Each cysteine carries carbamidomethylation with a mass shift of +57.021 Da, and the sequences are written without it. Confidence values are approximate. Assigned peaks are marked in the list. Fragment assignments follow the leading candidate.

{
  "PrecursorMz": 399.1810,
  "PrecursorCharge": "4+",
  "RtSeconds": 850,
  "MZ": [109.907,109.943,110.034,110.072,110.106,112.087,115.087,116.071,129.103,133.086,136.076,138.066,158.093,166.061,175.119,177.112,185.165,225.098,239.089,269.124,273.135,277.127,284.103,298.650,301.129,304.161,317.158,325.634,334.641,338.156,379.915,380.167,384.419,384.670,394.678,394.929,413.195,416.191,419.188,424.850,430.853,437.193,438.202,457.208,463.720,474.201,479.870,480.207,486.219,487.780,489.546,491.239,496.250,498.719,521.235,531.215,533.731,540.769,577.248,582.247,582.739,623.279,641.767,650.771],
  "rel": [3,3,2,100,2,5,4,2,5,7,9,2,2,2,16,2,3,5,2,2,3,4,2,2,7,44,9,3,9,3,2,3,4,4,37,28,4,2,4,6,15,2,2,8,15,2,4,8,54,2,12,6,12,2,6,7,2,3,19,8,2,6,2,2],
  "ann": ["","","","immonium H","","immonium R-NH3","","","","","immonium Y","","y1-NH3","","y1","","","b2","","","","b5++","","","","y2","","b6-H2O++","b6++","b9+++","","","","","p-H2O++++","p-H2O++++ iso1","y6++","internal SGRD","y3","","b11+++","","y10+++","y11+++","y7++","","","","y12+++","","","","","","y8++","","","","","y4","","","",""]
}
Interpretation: HSGRDDTSRYDER
Match probability: 99%
Could also be: none found
Modifications: none | Mass error: +1.3 ppm | Share of listed intensity explained: 68% | Species: Homo sapiens | Measured neutral mass: 1592.695 Da | Order taken from the database: R4-D5, S8-R9

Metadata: The sample comes from Homo sapiens. Conditions of this sample: strain: HEK293T; medium: DMEM with 10% fetal calf serum and 2 mM glutamine; method: Q Exactive, HCD, label-free. The protein sample was treated with trypsin for digestion. Fragmentation mode: HCD.